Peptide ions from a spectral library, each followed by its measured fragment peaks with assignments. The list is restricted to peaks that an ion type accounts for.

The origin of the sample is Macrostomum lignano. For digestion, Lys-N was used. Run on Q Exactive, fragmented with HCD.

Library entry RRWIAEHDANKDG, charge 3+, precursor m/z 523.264
102.056, int 0.06 imm(E)
110.072, int 0.33 imm(H)
112.087, int 0.04 imm(R-NH3)
157.109, int 0.05 b2++
173.056, int 0.06 y2-H2O
191.067, int 0.10 y2
319.162, int 0.10 y3
406.731, int 0.26 b6++
475.261, int 0.21 b7++
482.263, int 0.04 b3-NH3
517.590, int 0.18 parent-NH3+++
532.774, int 1.00 b8++
559.781, int 0.06 b9-NH3++
568.294, int 0.22 b9++
616.802, int 0.15 b10-NH3++
625.314, int 0.45 b10++
666.383, int 0.05 b5-NH3
689.363, int 0.07 b11++
795.424, int 0.10 b6-NH3
ID confidence: firm

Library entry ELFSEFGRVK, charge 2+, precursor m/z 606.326
102.056, int 0.11 a1
120.081, int 1.00 imm(F)
129.103, int 0.26 y1-H2O
130.087, int 0.04 y1-NH3
147.113, int 0.05 y1
199.072, int 0.04 internal SE-H2O
207.113, int 0.11 internal FS-CO
215.139, int 0.81 a2
217.083, int 0.05 internal SE
217.098, int 0.07 internal FS-H2O
225.124, int 0.11 b2-H2O
235.108, int 0.08 internal FS
243.134, int 0.35 b2
359.206, int 0.03 y6-H2O++
372.192, int 0.05 b3-H2O
411.727, int 0.08 y7++
459.226, int 0.03 b4-H2O
459.304, int 0.17 y4
476.257, int 0.03 y8-H2O++
485.262, int 0.14 y8++
541.803, int 0.03 y9++
597.320, int 0.09 parent-H2O++
717.408, int 0.04 y6-H2O
735.416, int 0.21 y6
804.438, int 0.04 y7-H2O
805.426, int 0.05 y7-NH3
822.448, int 0.54 y7
951.502, int 0.03 y8-H2O
952.492, int 0.04 y8-NH3
969.517, int 0.40 y8
ID confidence: firm